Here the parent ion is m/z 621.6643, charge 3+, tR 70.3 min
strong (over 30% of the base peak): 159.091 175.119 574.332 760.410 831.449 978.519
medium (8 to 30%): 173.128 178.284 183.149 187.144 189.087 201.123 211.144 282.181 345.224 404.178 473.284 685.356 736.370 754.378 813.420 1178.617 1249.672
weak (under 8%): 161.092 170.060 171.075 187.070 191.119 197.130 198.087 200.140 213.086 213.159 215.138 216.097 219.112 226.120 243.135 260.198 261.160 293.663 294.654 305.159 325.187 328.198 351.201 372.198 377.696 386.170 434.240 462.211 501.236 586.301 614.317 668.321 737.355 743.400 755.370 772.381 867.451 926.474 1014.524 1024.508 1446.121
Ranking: {"TSTNPIASIFAWTQGLR": 0.99}
PTMs: none
Theoretical neutral mass: 1861.9686 Da
Explained intensity: 79%
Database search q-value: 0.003
Neutral mass: 1861.971 Da
Peptide ends: one end was not made by the enzyme
Peak labels:
- y6, 760.410
- y7, 831.449
- y8, 978.519
- y5, 574.332
- immonium W, 159.091
- y1, 175.119
- y4, 473.284
- y3, 345.224
- internal-SI, 201.123
- b8-H2O, 754.378
- internal-PI-CO, 183.149
- internal-PIA, 282.181
- y11, 1249.672
- internal-SI-CO, 173.128
- b2, 189.087
- y10, 1178.617
- b4, 404.178
- b7, 685.356
- internal-PI, 211.144
- y6-NH3²⁺, 372.198
- b9-H2O, 867.451
- b5, 501.236
- b10-H2O, 1014.524
- b4-H2O, 386.170
- internal-FA-CO, 191.119
- b8, 772.381
- b8-NH3, 755.370
- internal-FA, 219.112
- internal-NPI, 325.187
- b6, 614.317
- internal-TN, 216.097
- internal-IF, 261.160
- y3-NH3, 328.198
- a2, 161.092
- b7-NH3, 668.321
- internal-TN-H2O, 198.087
- b2-H2O, 171.075

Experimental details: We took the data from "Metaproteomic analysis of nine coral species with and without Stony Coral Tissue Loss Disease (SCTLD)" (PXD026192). Recorded for this sample: organism: Meandrina meandrites; material: coral nubbin (tissue with skeleton). Digestion enzyme: trypsin. The instrument was Orbitrap Fusion Lumos.